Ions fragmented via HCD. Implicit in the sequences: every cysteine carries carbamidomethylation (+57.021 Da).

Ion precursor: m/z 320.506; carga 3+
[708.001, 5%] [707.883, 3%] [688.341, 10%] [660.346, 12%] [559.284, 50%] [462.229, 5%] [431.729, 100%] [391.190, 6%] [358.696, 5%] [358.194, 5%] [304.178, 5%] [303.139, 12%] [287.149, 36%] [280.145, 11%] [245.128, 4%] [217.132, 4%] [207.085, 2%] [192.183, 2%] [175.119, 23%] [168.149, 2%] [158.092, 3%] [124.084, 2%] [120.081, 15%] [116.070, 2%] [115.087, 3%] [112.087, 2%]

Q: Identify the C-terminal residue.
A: Arginine, symbol R.

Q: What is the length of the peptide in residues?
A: 8 amino acid residues.

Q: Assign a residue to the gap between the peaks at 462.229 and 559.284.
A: Gap: 97.055 | Match: proline (P) | Residue mass: 97.053

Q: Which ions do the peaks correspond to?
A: 112.087 = immonium R-NH3, 120.081 = immonium F, 158.092 = y1-NH3, 175.119 = y1, 217.132 = a2, 245.128 = b2, 280.145 = y5++, 304.178 = FR internal, 358.194 = y6++, 391.190 = y3, 431.729 = y7++, 462.229 = y4, 559.284 = y5

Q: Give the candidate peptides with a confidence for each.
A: PFRPASER, 99%

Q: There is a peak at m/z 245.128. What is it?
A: The m/z 245.128 peak is b2, meaning the first 2 residues (PF), charge 1+.